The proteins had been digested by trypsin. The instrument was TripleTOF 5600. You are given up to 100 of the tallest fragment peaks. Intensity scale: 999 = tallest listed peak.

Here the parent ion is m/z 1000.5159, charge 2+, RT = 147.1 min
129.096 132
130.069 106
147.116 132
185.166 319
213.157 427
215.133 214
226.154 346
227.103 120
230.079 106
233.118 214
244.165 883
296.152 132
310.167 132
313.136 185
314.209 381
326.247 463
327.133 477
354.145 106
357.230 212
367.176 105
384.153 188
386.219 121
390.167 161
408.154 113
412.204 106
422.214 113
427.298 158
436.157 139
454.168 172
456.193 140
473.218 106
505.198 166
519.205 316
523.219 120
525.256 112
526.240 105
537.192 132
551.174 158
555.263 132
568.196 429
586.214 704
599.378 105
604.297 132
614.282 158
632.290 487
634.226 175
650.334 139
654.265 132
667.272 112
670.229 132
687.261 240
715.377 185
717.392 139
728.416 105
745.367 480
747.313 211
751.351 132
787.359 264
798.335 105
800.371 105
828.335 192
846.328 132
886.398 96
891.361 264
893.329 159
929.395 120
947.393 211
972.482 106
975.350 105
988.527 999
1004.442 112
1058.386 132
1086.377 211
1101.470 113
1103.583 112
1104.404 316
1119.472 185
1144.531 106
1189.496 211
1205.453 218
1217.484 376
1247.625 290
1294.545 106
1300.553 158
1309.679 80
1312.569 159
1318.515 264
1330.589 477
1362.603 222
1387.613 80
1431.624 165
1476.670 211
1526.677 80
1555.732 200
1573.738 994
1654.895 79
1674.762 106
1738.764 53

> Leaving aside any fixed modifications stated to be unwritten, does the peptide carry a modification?
No modification to report.

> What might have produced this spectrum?
#1 LVITPNDGSDPYEELIPK 0.99

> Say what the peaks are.
- a2, 185.166
- b2, 213.157
- y2-18, 226.154
- y2, 244.165
- VIT internal, 314.209
- b3, 326.247
- PNDG internal, 384.153
- PYE internal, 390.167
- b4, 427.298
- PYEE internal, 519.205
- y5, 599.378
- PYEEL internal, 632.290
- y6, 728.416
- y14(2+), 787.359
- y8, 988.527
- y9, 1103.583
- y11, 1247.625
- y13, 1476.670
- y14-18, 1555.732
- y14, 1573.738
- y15, 1674.762